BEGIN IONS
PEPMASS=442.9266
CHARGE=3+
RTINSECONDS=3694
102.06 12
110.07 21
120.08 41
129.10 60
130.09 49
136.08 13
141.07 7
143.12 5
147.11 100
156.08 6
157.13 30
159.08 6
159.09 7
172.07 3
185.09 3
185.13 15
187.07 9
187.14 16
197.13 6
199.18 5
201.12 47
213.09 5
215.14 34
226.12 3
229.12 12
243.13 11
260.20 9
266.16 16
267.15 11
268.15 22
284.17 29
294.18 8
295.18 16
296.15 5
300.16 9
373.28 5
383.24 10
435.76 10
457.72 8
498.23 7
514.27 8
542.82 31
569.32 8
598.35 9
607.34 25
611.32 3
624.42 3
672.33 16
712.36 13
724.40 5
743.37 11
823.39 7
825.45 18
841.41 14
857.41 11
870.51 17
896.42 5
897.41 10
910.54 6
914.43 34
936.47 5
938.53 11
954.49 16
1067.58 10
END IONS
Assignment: LETLPREDLIK
Match probability: 0.99
Modified residues: none
Molecular formula: C59H103N15O19
Calculated monoisotopic mass: 1325.7555 Da
Intensity explained: 44%
Bond coverage: 6 of 10
Precursor neutral mass: 1325.758 Da
Order taken from the database: T3-L4, P5-D8
Peaks accounted for: 147.11 = y1, 260.20 = y2, 373.28 = y3, 187.14 = y3++, 870.51 = y7, 435.76 = y7++, 542.82 = y9++, 607.34 = y10++, 243.13 = b2, 954.49 = b8, 1067.58 = b9, 129.10 = y1-H2O, 130.09 = y1-NH3, 936.47 = b8-H2O, 215.14 = a2, 498.23 = internal-PRED, 514.27 = internal-REDL, 611.32 = internal-PREDL, 724.40 = internal-PREDLI, 102.06 = immonium E
Probably mixed in: IADLGNACWVHK, 3+, precursor 442.89. Ions: 185.13 = b2, 284.17 = y2, 300.16 = b3, 383.24 = y3, 569.32 = y4, 672.33 = y5, 743.37 = y6, 857.41 = y7, 914.43 = y8

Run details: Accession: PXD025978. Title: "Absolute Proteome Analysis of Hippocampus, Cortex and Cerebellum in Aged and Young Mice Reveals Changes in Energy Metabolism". Origin (species): Mus musculus. Sample details: strain: C57BL/10J; extract: SDS lysate, MED FASP LysC and trypsin digest. The protease here was trypsin. The measurements used Q Exactive HF as the mass spectrometer and HCD for fragmentation.